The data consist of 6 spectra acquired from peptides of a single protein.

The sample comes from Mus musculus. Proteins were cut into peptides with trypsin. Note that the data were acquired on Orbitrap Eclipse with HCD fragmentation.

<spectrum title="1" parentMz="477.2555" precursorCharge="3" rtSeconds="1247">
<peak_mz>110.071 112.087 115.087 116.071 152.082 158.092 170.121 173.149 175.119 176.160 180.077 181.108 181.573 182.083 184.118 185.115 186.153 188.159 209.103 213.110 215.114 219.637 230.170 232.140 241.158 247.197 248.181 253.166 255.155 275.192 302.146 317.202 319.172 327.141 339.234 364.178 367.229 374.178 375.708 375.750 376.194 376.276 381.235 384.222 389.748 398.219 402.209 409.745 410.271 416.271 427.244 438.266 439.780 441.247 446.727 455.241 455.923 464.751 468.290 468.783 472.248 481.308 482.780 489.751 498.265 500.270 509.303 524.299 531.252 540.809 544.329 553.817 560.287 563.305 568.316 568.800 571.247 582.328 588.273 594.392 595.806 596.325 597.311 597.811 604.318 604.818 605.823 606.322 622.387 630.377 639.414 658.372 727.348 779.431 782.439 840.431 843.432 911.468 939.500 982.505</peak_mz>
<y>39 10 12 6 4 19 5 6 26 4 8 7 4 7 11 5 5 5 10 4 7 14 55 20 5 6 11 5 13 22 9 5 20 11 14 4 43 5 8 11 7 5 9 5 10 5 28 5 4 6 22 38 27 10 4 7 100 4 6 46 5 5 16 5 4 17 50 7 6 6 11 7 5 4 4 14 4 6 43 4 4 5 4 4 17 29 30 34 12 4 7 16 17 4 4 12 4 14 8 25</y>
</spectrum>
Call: [TMT6plex]-HAALRGEM[Oxidation]SGR (prob. 0.99)
Peak labels:
| m/z | ion |
|---|---|
| 110.071 | imm. H |
| 112.087 | imm. R-NH3 |
| 158.092 | y1-NH3 |
| 175.119 | y1 |
| 184.118 | b1(2+) |
| 215.114 | y2-NH3 |
| 219.637 | b2(2+) |
| 230.170 | intact tag |
| 232.140 | y2 |
| 255.155 | b3(2+) |
| 302.146 | y3-NH3 |
| 319.172 | y3 |
| 339.234 | a1 |
| 367.229 | b1 |
| 381.235 | b5-NH3(2+) |
| 389.748 | b5(2+) |
| 402.209 | y4-CH4SO |
| 409.745 | b6-NH3(2+) |
| 410.271 | a2 |
| 438.266 | b2 |
| 455.923 | parent-CH4SO(3+) |
| 481.308 | a3 |
| 482.780 | b7(2+) |
| 509.303 | b3 |
| 531.252 | y5-CH4SO |
| 588.273 | y6-CH4SO |
| 594.392 | a4 |
| 622.387 | b4 |

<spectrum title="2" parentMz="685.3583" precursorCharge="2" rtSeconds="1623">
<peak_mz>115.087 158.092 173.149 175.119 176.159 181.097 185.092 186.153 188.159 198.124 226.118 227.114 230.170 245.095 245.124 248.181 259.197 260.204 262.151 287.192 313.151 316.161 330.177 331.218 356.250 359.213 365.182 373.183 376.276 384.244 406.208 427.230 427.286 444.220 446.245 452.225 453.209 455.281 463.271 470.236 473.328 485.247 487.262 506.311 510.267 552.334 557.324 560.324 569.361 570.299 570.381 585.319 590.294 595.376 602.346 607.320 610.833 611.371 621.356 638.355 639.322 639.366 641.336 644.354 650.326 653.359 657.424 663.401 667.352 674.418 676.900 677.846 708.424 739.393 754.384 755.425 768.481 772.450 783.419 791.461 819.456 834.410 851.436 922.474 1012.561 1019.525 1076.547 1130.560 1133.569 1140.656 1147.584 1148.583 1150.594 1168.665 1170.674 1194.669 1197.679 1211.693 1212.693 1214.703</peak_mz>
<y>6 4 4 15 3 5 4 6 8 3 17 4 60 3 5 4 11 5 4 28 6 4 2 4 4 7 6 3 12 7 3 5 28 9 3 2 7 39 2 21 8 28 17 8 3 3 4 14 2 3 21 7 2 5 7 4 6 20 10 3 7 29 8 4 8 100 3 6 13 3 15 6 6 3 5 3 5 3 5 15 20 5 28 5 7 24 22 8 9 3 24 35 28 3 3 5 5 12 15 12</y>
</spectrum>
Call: [TMT6plex]-GPAPSPM[Oxidation]PQSR (prob. 0.99)
Peak labels:
| m/z | ion |
|---|---|
| 158.092 | y1-NH3 |
| 175.119 | y1 |
| 230.170 | intact tag |
| 245.124 | y2-NH3 |
| 259.197 | a1 |
| 262.151 | y2 |
| 287.192 | b1 |
| 313.151 | int. PQS |
| 356.250 | a2 |
| 373.183 | y3-NH3 |
| 384.244 | b2 |
| 427.286 | a3 |
| 455.281 | b3 |
| 470.236 | y4-NH3 |
| 487.262 | y4 |
| 552.334 | b4 |
| 570.299 | y5-CH4SO |
| 611.371 | a5 |
| 621.356 | b5-H2O |
| 639.366 | b5 |
| 653.359 | parent-CH4SO(2+) |
| 667.352 | y6-CH4SO |
| 754.384 | y7-CH4SO |
| 819.456 | b7-CH4SO |
| 851.436 | y8-CH4SO |
| 922.474 | y9-CH4SO |
| 1019.525 | y10-CH4SO |

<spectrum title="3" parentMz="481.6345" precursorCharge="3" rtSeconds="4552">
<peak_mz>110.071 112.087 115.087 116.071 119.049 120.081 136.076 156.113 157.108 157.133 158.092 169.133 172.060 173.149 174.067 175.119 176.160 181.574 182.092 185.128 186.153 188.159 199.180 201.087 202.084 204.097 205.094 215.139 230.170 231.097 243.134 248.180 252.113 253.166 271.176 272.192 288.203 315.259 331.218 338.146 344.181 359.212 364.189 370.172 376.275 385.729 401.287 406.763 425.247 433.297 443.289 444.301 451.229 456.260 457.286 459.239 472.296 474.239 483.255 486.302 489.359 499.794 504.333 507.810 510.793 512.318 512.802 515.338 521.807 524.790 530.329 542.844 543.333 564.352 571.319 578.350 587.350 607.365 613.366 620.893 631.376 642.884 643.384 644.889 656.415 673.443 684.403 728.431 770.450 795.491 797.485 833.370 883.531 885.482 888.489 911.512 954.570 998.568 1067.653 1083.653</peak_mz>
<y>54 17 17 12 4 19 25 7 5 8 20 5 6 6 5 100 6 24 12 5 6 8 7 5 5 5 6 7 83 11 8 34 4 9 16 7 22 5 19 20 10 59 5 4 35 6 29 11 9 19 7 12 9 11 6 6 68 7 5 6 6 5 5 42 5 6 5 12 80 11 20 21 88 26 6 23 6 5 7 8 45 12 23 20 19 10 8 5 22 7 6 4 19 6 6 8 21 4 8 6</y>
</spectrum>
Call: [TMT6plex]-ELALRTELIR (prob. 0.99)
Peak labels:
| m/z | ion |
|---|---|
| 112.087 | imm. R-NH3 |
| 157.108 | y1-H2O |
| 157.133 | int. LA-CO |
| 158.092 | y1-NH3 |
| 175.119 | y1 |
| 185.128 | int. LA |
| 215.139 | int. EL-CO |
| 230.170 | intact tag |
| 231.097 | int. TE |
| 243.134 | int. EL |
| 271.176 | y2-NH3 |
| 288.203 | y2 |
| 331.218 | a1 |
| 344.181 | int. TEL |
| 359.212 | b1 |
| 385.729 | y6-NH3(2+) |
| 401.287 | y3 |
| 406.763 | b5(2+) |
| 444.301 | a2 |
| 457.286 | b6(2+) |
| 472.296 | b2 |
| 486.302 | y8(2+) |
| 512.318 | y4-H2O |
| 512.802 | b7-H2O(2+) |
| 515.338 | a3 |
| 521.807 | b7(2+) |
| 530.329 | y4 |
| 542.844 | y9(2+) |
| 543.333 | b3 |
| 578.350 | b8(2+) |
| 613.366 | y5-H2O |
| 631.376 | y5 |
| 656.415 | b4 |
| 770.450 | y6-NH3 |
| 795.491 | b5-NH3 |
| 883.531 | y7-NH3 |
| 954.570 | y8-NH3 |
| 1067.653 | y9-NH3 |

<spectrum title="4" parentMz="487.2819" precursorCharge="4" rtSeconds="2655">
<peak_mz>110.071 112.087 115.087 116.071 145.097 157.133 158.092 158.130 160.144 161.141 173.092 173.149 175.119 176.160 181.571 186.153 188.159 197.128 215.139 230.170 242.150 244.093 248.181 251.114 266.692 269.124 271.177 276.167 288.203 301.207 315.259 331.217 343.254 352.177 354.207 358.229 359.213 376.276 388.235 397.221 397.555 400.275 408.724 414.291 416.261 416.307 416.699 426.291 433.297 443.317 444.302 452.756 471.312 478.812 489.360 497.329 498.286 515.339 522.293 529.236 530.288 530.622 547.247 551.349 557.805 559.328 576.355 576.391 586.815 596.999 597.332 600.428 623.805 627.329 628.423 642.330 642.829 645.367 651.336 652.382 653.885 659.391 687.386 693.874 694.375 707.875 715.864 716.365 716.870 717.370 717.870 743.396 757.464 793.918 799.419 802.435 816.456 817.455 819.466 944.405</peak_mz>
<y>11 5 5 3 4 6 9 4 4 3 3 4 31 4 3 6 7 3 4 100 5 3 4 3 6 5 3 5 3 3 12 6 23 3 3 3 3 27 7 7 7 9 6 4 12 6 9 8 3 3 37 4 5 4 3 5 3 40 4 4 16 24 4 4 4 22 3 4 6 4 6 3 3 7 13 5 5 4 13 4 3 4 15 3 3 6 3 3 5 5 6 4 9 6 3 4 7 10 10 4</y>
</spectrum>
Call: [TMT6plex]-LTALEERENERK[TMT6plex] (prob. 0.99)
Peak labels:
| m/z | ion |
|---|---|
| 112.087 | imm. R-NH3 |
| 230.170 | intact tag |
| 266.692 | y2(2+) |
| 315.259 | a1 |
| 331.217 | y3(2+) |
| 343.254 | b1 |
| 354.207 | y6(3+) |
| 376.276 | y1 |
| 388.235 | y4(2+) |
| 397.221 | y7(3+) |
| 397.555 | y7(3+) M+1 |
| 416.307 | a2 |
| 426.291 | b2-H2O |
| 444.302 | b2 |
| 452.756 | y5(2+) |
| 497.329 | b3-H2O |
| 515.339 | b3 |
| 522.293 | y6-NH3(2+) |
| 529.236 | int. EREN |
| 586.815 | y7-NH3(2+) |
| 600.428 | a4 |
| 628.423 | b4 |
| 651.336 | y8-NH3(2+) |
| 707.875 | b10(2+) |
| 743.396 | y10-NH3(2+) |
| 757.464 | b5 |
| 793.918 | y11-NH3(2+) |
| 802.435 | y11(2+) |

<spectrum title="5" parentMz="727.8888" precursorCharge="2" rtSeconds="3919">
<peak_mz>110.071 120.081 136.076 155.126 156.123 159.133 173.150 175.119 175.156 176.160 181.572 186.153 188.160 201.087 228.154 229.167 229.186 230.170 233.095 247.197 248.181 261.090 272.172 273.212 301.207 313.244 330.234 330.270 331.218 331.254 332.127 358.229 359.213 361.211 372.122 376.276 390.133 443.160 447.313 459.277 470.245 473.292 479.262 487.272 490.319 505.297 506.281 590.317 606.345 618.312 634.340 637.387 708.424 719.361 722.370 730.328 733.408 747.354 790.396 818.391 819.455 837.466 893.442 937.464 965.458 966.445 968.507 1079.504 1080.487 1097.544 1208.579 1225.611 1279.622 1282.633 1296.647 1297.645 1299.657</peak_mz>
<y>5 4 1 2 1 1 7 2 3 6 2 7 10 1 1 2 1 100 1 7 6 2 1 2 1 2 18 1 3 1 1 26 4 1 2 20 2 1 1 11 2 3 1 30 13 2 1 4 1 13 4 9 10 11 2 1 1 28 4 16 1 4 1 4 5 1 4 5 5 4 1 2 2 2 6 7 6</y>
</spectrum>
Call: [TMT6plex]-QEMEAFNK[TMT6plex] (prob. 0.99)
Peak labels:
| m/z | ion |
|---|---|
| 120.081 | imm. F |
| 201.087 | int. EA |
| 230.170 | intact tag |
| 233.095 | int. EM-CO |
| 261.090 | int. EM |
| 330.234 | a1 |
| 332.127 | int. MEA |
| 358.229 | b1 |
| 372.122 | int. EME-H2O |
| 376.276 | y1 |
| 390.133 | int. EME |
| 459.277 | a2 |
| 470.245 | b2-NH3 |
| 473.292 | y2-NH3 |
| 487.272 | b2 |
| 490.319 | y2 |
| 590.317 | a3 |
| 618.312 | b3 |
| 637.387 | y3 |
| 708.424 | y4 |
| 719.361 | a4 |
| 730.328 | b4-NH3 |
| 747.354 | b4 |
| 790.396 | a5 |
| 818.391 | b5 |
| 819.455 | y5-H2O |
| 837.466 | y5 |
| 937.464 | a6 |
| 965.458 | b6 |
| 968.507 | y6 |
| 1079.504 | b7 |
| 1097.544 | y7 |

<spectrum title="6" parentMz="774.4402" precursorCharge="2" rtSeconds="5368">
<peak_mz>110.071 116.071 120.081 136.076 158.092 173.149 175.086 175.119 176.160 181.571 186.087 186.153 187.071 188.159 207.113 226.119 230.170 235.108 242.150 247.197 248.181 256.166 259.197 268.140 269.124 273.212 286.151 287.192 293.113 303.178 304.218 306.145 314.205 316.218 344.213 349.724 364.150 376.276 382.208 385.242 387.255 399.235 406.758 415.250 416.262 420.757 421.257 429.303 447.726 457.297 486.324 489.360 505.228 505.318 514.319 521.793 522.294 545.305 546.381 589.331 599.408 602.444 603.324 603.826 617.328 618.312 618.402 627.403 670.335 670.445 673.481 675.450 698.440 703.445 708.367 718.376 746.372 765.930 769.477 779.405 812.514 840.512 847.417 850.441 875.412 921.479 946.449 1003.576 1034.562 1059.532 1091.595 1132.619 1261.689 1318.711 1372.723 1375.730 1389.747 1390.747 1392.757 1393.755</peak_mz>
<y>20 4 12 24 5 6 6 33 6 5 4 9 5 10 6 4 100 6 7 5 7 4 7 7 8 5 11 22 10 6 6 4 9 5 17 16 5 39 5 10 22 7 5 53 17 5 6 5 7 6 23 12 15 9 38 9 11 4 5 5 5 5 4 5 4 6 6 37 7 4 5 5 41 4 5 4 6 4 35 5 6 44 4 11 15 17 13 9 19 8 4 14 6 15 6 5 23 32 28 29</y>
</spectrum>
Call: [TMT6plex]-GQVLAAAYELQR (prob. 0.99)
Peak labels:
| m/z | ion |
|---|---|
| 136.076 | imm. Y |
| 158.092 | y1-NH3 |
| 175.119 | y1 |
| 207.113 | int. AY-CO |
| 230.170 | intact tag |
| 235.108 | int. AY |
| 242.150 | int. LQ |
| 256.166 | int. LAA |
| 259.197 | a1 |
| 286.151 | y2-NH3 |
| 287.192 | b1 |
| 293.113 | int. YE |
| 303.178 | y2 |
| 306.145 | int. AAY |
| 364.150 | int. AYE |
| 387.255 | a2 |
| 399.235 | y3-NH3 |
| 415.250 | b2 |
| 416.262 | y3 |
| 486.324 | a3 |
| 514.319 | b3 |
| 545.305 | y4 |
| 599.408 | a4 |
| 627.403 | b4 |
| 670.445 | a5 |
| 698.440 | b5 |
| 708.367 | y5 |
| 765.930 | parent-NH3(2+) |
| 769.477 | b6 |
| 779.405 | y6 |
| 812.514 | a7 |
| 840.512 | b7 |
| 850.441 | y7 |
| 921.479 | y8 |
| 1003.576 | b8 |
| 1034.562 | y9 |
| 1132.619 | b9 |
| 1261.689 | y11 |

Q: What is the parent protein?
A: Spectrin beta chain (Sptbn2, Q68FG2).